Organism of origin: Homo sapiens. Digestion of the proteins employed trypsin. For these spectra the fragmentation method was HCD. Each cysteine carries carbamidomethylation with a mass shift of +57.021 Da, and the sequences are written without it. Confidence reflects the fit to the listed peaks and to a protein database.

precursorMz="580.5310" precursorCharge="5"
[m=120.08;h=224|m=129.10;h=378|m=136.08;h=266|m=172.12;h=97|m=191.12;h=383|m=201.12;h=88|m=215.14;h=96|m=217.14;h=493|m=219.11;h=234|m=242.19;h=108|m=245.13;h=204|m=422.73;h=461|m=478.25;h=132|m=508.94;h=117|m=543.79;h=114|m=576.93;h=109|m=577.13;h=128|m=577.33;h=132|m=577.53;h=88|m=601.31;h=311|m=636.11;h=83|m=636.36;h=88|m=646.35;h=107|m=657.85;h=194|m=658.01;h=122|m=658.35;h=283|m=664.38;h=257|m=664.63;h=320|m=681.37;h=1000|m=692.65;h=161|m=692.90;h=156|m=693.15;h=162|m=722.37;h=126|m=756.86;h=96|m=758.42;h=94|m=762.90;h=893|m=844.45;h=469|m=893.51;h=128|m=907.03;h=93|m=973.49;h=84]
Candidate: MLIKVKTLTGKEIEIDIEPTDKVER (0.90)
Mass error: +1.3 ppm | Cleavages seen: 9 of 24 | Protein match: Ubiquitin-like protein NEDD8 (NEDD8, Q15843) | Species: Homo sapiens | Observed mass: 2897.619 Da | Order not fixed by the main ion series: M1-L2, I3-L8, T9-I13, P19-T20, D21-R25
Annotation:
[m=120.08;h=224 n/a|m=129.10;h=378 n/a|m=136.08;h=266 n/a|m=172.12;h=97 n/a|m=191.12;h=383 n/a|m=201.12;h=88 n/a|m=215.14;h=96 n/a|m=217.14;h=493 a2|m=219.11;h=234 n/a|m=242.19;h=108 n/a|m=245.13;h=204 b2|m=422.73;h=461 y7²⁺|m=478.25;h=132 y8-H2O²⁺|m=508.94;h=117 n/a|m=543.79;h=114 y9²⁺|m=576.93;h=109 p-H2O⁵⁺|m=577.13;h=128 p-NH3⁵⁺|m=577.33;h=132 p-NH3⁵⁺ 13C|m=577.53;h=88 p-NH3⁵⁺ 13C2|m=601.31;h=311 y10²⁺|m=636.11;h=83 n/a|m=636.36;h=88 n/a|m=646.35;h=107 y5|m=657.85;h=194 y11²⁺|m=658.01;h=122 y17³⁺|m=658.35;h=283 y17³⁺ 13C|m=664.38;h=257 n/a|m=664.63;h=320 n/a|m=681.37;h=1000 n/a|m=692.65;h=161 n/a|m=692.90;h=156 n/a|m=693.15;h=162 n/a|m=722.37;h=126 y12²⁺|m=756.86;h=96 n/a|m=758.42;h=94 n/a|m=762.90;h=893 n/a|m=844.45;h=469 y7|m=893.51;h=128 n/a|m=907.03;h=93 b16²⁺|m=973.49;h=84 y8]